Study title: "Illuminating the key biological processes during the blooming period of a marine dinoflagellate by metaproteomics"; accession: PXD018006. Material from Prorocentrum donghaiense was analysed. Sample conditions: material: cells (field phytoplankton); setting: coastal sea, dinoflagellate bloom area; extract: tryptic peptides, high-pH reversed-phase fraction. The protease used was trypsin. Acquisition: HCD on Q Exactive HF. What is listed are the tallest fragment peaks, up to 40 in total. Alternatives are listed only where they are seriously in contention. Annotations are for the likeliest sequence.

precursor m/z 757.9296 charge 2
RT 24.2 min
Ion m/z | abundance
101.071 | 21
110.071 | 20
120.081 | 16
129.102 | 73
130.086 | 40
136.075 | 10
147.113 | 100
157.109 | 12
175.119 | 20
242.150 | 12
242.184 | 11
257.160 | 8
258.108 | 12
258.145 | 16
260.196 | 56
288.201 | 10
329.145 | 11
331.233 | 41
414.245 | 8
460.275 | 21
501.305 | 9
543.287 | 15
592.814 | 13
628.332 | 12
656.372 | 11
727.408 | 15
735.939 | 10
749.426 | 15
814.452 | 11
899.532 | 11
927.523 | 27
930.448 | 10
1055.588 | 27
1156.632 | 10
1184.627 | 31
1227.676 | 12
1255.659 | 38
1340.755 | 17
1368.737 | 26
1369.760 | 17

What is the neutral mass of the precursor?
1513.845 Da, obtained as 2 × (m/z − 1.00728).

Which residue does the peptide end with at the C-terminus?
Lysine, written K.

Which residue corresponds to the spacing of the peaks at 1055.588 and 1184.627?
The difference is 129.039, which corresponds to glutamate (E), residue mass 129.043.

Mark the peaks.
147.113 y1 | 260.196 y2 | 331.233 y3 | 460.275 y4 | 414.245 b3 | 543.287 b4 | 656.372 b5 | 727.408 b6 | 927.523 b8 | 1055.588 b9 | 1184.627 b10 | 592.814 b10++ | 1255.659 b11 | 628.332 b11++ | 1368.737 b12 | 129.102 y1-H2O | 130.086 y1-NH3 | 242.184 y2-H2O | 899.532 a8 | 1156.632 a10 | 1340.755 a12 | 242.150 int LQ | 258.108 int QE | 258.145 int KE | 329.145 int QEA | 101.071 imm Q

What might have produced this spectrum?
1) RKEEIASLQEALK - 99%

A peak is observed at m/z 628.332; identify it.
m/z 628.332 is assigned as b11++, that is, the first 11 residues (RKEEIASLQEA), charge 2+.

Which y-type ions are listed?
y1, y2, y3 and y4.

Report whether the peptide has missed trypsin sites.
The peptide has 2, after R1 and K2.

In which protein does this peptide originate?
Tubulin-specific chaperone A (PCOR1329_LOCUS65183, A0ABN9WCZ9, Prorocentrum cordatum), residues 136 to 148; number of other genes with the same peptide: 1.